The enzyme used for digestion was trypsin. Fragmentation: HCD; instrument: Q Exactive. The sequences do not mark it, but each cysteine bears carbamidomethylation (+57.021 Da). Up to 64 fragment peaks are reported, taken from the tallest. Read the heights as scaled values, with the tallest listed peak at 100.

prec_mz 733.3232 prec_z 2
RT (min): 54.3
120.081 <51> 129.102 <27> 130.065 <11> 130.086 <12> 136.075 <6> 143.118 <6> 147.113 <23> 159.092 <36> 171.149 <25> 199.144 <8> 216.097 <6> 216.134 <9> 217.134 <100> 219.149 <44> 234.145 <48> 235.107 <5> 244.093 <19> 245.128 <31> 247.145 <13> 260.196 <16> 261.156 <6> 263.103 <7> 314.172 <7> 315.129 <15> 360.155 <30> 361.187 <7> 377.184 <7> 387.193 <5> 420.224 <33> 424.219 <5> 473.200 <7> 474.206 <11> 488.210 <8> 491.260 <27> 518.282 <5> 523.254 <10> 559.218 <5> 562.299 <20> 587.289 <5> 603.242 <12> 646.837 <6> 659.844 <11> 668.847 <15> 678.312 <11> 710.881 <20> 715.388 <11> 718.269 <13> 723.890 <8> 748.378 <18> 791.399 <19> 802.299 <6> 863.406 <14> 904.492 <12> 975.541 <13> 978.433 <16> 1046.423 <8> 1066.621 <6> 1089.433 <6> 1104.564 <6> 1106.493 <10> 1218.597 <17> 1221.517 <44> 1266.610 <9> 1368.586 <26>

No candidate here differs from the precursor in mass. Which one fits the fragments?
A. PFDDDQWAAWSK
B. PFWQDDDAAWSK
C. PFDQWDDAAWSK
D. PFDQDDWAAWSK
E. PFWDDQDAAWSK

D = PFDQDDWAAWSK.

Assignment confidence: 99%
Fragment assignments:
- 147.113: y(1)
- 234.145: y(2)
- 420.224: y(3)
- 491.260: y(4)
- 562.299: y(5)
- 748.378: y(6)
- 863.406: y(7)
- 978.433: y(8)
- 1106.493: y(9)
- 1221.517: y(10)
- 1368.586: y(11)
- 245.128: b(2)
- 360.155: b(3)
- 488.210: b(4)
- 603.242: b(5)
- 718.269: b(6)
- 1046.423: b(9)
- 129.102: y(1)-H2O
- 130.086: y(1)-NH3
- 216.134: y(2)-H2O
- 217.134: a(2)
- 216.097: internal-DQ-CO
- 235.107: internal-FD-CO
- 244.093: internal-DQ
- 263.103: internal-FD
- 120.081: F immonium
- 159.092: W immonium